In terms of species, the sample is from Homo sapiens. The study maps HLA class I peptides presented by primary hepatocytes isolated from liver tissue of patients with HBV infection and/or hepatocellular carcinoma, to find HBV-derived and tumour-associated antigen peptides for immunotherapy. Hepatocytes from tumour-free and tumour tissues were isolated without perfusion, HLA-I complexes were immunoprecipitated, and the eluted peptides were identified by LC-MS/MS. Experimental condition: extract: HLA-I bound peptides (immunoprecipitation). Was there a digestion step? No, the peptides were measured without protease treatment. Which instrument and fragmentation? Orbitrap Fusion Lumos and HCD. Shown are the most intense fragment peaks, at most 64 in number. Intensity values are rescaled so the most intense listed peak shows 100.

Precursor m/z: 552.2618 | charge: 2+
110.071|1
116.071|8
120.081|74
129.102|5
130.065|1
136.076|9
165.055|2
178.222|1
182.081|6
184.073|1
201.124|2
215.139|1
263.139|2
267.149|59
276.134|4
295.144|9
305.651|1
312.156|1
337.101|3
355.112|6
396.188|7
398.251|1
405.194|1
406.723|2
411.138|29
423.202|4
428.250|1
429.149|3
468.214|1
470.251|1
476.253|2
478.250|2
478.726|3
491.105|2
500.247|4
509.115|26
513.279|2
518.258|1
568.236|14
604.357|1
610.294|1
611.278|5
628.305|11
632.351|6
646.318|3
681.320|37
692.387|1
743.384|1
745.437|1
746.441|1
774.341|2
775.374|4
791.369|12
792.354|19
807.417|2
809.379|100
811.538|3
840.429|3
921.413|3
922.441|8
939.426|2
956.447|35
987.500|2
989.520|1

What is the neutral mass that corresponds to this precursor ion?
1102.509 Da, the result of (m/z minus 1.00728) times 2.

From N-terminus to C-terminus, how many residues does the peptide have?
8 residues.

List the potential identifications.
FFQIRDDY
Posterior probability: 99%
Alternatives: none close

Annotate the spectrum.
y6 at 809.379; imm. F at 120.081; a2 at 267.149; y5 at 681.320; y7 at 956.447; y6-NH3 at 792.354; y4 at 568.236; y6-H2O at 791.369; b2 at 295.144; imm. Y at 136.076; b7 at 922.441; y6-H2O++ at 396.188; y1 at 182.081; int(IRDD) at 500.247; int(FQ) at 276.134; b3 at 423.202; y7++ at 478.726; b6 at 807.417; int(QIRD) at 513.279; y7-NH3 at 939.426; int(QIR) at 398.251; b5 at 692.387; y6++ at 405.194

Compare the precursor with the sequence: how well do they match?
Theoretical m/z = 552.2615, thus error = +0.6 ppm.